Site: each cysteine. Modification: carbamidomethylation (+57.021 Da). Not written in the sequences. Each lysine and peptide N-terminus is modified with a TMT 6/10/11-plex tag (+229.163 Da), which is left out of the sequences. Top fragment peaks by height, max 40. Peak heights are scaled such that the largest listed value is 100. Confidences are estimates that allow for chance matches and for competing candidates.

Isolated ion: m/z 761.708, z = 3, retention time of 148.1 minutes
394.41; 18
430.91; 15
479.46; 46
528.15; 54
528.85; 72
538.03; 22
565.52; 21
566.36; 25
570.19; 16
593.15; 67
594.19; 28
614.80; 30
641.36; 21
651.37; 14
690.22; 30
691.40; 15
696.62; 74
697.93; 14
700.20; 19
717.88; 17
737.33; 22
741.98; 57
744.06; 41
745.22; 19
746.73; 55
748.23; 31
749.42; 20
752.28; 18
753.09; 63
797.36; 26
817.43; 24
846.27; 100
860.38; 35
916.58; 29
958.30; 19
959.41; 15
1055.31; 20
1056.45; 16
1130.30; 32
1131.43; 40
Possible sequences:
- SFEPPPYT(ph)PPPILS(ph)PVR	90%
- SFEPPPY(ph)TPPPILS(ph)PVR	10%
Localization is not certain.
Mods: phosphorylation on T8 and phosphorylation on S14
Chemical formula: C99[13C]4H158N21[15N]O32P2
Bond coverage: 6 of 16
Organism: Mus musculus
Matched peaks, taking the likeliest candidate:
846.27 y14^2
593.15 b3
528.15 y9^2
479.46 y8^2 or y9-98^2
690.22 b4
614.80 b8^2
594.19 b3 isotope
797.36 y13^2
538.03 y4
1055.31 y9 or b16^2
700.20 y11^2
958.30 y8
691.40 b4 isotope
959.41 y8 isotope
651.37 y5 or y11-98^2

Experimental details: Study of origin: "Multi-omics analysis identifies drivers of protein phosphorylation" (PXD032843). Origin (species): Mus musculus. The study asks which genetic factors drive protein phosphorylation across genetically diverse mice. Heart, kidney and liver from one male and one female mouse of each of 58 Collaborative Cross strains were profiled for proteins, phosphopeptides and transcripts. Phosphorylation QTL were mapped and mediation analysis identified kinases and other regulators. Each run is a TMT multiplex of many mice. Experimental condition: strain: Collaborative Cross strains (mixed in multiplex); material: liver; treatment: fasted 6 hours; extract: Fe-NTA phosphopeptide enrichment; multiplexed samples: male and female mice of 58 Collaborative Cross strains plus pooled reference. The digest was prepared with trypsin. The experiment used CID for fragmentation. Fragment tolerance: 0.5 m/z.